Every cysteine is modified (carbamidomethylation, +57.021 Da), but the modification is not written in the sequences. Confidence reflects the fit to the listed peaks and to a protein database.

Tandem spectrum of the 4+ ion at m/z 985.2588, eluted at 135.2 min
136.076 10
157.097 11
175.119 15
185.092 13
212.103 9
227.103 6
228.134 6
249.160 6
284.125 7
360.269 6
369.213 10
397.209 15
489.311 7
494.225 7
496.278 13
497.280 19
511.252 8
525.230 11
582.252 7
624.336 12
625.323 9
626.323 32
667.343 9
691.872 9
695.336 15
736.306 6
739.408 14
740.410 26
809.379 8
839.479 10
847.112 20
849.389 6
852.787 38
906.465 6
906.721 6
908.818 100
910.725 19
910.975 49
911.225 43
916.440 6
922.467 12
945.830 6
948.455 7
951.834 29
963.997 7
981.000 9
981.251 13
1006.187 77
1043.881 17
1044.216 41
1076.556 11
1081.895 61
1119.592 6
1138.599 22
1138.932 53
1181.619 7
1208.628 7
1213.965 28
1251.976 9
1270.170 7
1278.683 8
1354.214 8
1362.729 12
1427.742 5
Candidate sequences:
1. SPNPEGINIYEPAPPTGPTQRPLETLGNFRGWYIR [very likely]
PTMs: none
Molecular formula: C179H269N49O52
Error: +3.8 ppm
Intensity explained: 77%
Protein: F-box only protein 50 (NCCRP1, Q6ZVX7)
Protein positions: 108-142
Species: Homo sapiens
Stretches of unproven order: S1-P2, P4-E5, P12-A13, T16-E24, T25-I34
Interpreted peaks: 175.119 -> y1; 691.872 -> y11^2; 1181.619 -> y20^2; 1278.683 -> y22^2; 852.787 -> y22^3; 1362.729 -> y24^2; 908.818 -> y24^3; 951.834 -> y25^3; 1006.187 -> y26^3; 1043.881 -> y27^3; 1081.895 -> y28^3; 1119.592 -> y29^3; 1138.599 -> y30^3; 1213.965 -> y32^3; 910.725 -> y32^4; 1251.976 -> y33^3; 185.092 -> b2; 525.230 -> b5; 582.252 -> b6; 695.336 -> b7; 809.379 -> b8; 922.467 -> b9; 1270.170 -> y22-17^2; 1354.214 -> y24-17^2; 157.097 -> a2; 667.343 -> a7; 981.000 -> p-17^4; 212.103 -> internal PN; 227.103 -> internal PE; 228.134 -> internal IN; 284.125 -> internal PEG; 397.209 -> internal PEGI; 511.252 -> internal PEGIN; 624.336 -> internal PEGINI; 136.076 -> Imm-Y; 910.975 -> y32^4 iso1; 911.225 -> y32^4 iso2; 981.251 -> p-17^4 iso1; 1044.216 -> y27^3 iso1; 1138.932 -> y30^3 iso1

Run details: The sample derives from Homo sapiens. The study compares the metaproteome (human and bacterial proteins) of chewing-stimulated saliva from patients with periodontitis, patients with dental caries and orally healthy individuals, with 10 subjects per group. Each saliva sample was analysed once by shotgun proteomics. Recorded for this sample: material: stimulated saliva; extract: LysC and trypsin digest; method: nano-LC C18 reversed phase, Q Exactive HF, top12 DDA HCD. Protease: trypsin. Spectra were acquired by HCD fragmentation.